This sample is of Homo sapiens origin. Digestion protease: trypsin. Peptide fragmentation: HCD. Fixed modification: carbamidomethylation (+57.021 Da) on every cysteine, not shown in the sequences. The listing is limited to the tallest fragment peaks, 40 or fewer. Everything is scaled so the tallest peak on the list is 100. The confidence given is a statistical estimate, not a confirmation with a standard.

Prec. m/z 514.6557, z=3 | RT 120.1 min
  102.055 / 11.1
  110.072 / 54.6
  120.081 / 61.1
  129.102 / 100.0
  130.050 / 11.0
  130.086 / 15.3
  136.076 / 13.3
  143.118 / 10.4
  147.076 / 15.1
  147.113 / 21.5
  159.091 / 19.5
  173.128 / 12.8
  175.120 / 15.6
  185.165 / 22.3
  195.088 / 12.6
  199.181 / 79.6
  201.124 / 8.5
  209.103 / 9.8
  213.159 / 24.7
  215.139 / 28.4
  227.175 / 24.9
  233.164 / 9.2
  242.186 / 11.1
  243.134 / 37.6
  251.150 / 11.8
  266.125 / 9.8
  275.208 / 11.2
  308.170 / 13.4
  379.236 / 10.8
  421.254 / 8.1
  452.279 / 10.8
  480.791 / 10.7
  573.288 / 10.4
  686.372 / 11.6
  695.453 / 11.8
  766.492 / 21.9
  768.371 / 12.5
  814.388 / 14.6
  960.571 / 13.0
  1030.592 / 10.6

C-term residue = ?
Lysine [K].

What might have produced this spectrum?
LLELIGHAVAHLKK 99%

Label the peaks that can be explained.
immonium E	102.055
immonium H	110.072
y1-H2O	129.102
y1-NH3	130.086
y1	147.113
a2	199.181
b2	227.175
GHA internal	266.125
y2	275.208
IGH internal	308.170
LIGH internal	421.254
y8++	452.279
y9++	480.791
y6	695.453
y7	766.492
y9	960.571

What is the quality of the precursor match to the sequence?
0.0 ppm, based on a calculated m/z of 514.6557.

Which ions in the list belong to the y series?
y1, y2, y6, y7, y8 and y9.

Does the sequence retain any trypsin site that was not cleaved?
It contains 1, located after K13.